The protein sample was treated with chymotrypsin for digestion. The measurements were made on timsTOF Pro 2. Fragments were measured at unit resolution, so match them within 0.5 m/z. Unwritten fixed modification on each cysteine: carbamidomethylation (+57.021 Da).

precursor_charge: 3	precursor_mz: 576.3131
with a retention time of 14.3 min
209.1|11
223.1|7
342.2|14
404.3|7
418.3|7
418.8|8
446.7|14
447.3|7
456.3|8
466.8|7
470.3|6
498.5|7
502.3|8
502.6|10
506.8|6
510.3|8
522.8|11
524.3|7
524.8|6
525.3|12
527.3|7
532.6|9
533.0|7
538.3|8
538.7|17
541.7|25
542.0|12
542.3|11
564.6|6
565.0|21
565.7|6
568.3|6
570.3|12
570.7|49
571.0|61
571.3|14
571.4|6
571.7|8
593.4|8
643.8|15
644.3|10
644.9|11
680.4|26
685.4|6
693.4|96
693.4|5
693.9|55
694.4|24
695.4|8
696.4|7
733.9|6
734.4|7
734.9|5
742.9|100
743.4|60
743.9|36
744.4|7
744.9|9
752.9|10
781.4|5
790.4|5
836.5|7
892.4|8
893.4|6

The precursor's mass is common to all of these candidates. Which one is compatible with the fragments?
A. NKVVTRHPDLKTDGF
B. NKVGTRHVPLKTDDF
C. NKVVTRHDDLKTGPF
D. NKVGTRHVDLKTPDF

NKVVTRHPDLKTDGF, candidate A.

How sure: 99%
Fragment assignments: 223.1 is y2 | 342.2 is b3 | 418.3 is b7^2 | 446.7 is y8^2 | 466.8 is b8^2 | 502.6 is b13^3 | 525.3 is b5-NH3 | 538.7 is y14^3 | 542.3 is b5 | 570.7 is precursor-H2O^3 | 593.4 is y10^2 | 643.8 is y11^2 | 680.4 is y6 | 693.4 is y12^2 | 742.9 is y13^2 | 752.9 is b13^2 | 781.4 is b14^2 | 892.4 is y8 | 893.4 is y8 isotope